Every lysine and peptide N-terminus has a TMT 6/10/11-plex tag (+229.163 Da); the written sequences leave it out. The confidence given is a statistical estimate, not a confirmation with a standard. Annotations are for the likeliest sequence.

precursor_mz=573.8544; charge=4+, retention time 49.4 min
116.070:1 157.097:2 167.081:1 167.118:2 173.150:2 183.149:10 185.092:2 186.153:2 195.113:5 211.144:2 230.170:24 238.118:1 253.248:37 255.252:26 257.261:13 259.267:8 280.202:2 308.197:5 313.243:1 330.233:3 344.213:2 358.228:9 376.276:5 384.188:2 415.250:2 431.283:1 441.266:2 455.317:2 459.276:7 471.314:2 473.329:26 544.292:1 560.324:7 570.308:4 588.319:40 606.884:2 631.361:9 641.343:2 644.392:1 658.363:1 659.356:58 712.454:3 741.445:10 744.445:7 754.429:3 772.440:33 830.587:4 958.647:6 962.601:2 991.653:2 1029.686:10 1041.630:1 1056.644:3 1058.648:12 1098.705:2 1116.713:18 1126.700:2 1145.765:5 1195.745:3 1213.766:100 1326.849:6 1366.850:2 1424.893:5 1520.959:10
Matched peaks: {"y7": 1213.77, "b4": 659.36, "b3": 588.32, "b5": 772.44, "y2": 473.33, "cleaved tag": 230.17, "y6": 1116.71, "int PSAQK": 741.45, "int LP-CO": 183.15, "y5": 1029.69, "y10": 1520.96, "b1": 358.23, "a4": 631.36, "b2": 459.28, "a5": 744.45, "a3": 560.32, "y8": 1326.85, "y4": 958.65, "y1": 376.28, "int LPP": 308.20, "int PP": 195.11, "y3": 830.59, "b3-H2O": 570.31, "y9++": 712.45, "a1": 330.23, "b5-H2O": 754.43, "y7-H2O": 1195.75, "int LP": 211.14, "int PP-CO": 167.12, "y2-H2O": 455.32, "b2-H2O": 441.27, "int PS-CO": 157.10, "int PS": 185.09, "int PSAQ": 384.19, "y6-H2O": 1098.71, "b4-H2O": 641.34, "y4-NH3++": 471.31, "int SAQK": 644.39, "a2": 431.28, "int PS-H2O": 167.08}
Potential peptides:
1. QTEALPPIPSAQKPK, probability 0.99
Modifications: only the fixed ones | Molecular formula: C96[13C]12H181N22[15N]3O28 | Mass error: +2.8 ppm | Bonds covered: 14 of 14 | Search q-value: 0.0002 | Precursor neutral mass: 2291.388 Da | Stretches of unproven order: none

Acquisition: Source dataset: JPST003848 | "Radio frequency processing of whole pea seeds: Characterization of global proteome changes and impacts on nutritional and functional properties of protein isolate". Sample species: Lathyrus oleraceus subsp. oleraceus. Conditions of this sample: material: seed protein isolate. Digestion enzyme: trypsin. Acquisition was done on Q Exactive.